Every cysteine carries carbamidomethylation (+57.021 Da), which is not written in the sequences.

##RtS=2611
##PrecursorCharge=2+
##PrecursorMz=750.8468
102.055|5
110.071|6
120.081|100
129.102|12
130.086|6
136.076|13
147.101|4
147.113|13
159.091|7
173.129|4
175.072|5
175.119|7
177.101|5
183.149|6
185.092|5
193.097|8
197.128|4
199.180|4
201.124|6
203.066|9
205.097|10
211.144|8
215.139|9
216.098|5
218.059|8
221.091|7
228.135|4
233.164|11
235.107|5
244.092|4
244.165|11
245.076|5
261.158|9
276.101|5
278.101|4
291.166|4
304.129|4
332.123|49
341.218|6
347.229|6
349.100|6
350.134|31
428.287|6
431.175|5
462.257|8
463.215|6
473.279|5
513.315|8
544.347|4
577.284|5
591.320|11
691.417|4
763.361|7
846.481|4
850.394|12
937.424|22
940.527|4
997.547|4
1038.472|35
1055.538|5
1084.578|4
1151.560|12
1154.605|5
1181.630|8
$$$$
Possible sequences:
#1 DSFLTSSWDDTVK (secure, 99%)
Modifications: none; Molecular formula: C66H97N15O25; Calculated monoisotopic mass: 1499.6780 Da; Intensity explained: 63%; Taxon: Arabidopsis thaliana; Measured neutral mass: 1499.679 Da; Stretches of unproven order: D1-S2, T11-V12
Annotation: immonium F = 120.081 | y1-H2O+ = 129.102 | y1-NH3+ = 130.086 | y1+ = 147.113 | immonium W = 159.091 | internal-TV-CO = 173.129 | a2+ = 175.072 | internal-LT-H2O = 197.128 | internal-TV = 201.124 | b2+ = 203.066 | internal-LT = 215.139 | internal-FL-CO = 233.164 | internal-SF = 235.107 | internal-FL = 261.158 | b3-H2O+ = 332.123 | y3+ = 347.229 | b3+ = 350.134 | internal-DDTV = 431.175 | y4+ = 462.257 | b4+ = 463.215 | y5+ = 577.284 | y6+ = 763.361 | y7+ = 850.394 | y8+ = 937.424 | y9+ = 1038.472 | y10+ = 1151.560

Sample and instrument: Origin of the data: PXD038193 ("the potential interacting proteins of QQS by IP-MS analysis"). Species of origin: Arabidopsis thaliana. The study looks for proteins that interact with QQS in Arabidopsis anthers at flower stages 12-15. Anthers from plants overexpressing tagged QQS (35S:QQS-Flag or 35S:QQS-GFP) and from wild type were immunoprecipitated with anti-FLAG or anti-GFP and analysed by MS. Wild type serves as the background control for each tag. Sample conditions: material: anthers; time: flower stage 12-15; genotype: wild type; extract: anti-FLAG immunoprecipitation. Cleavage enzyme: trypsin. Recorded with HCD fragmentation (instrument: LTQ).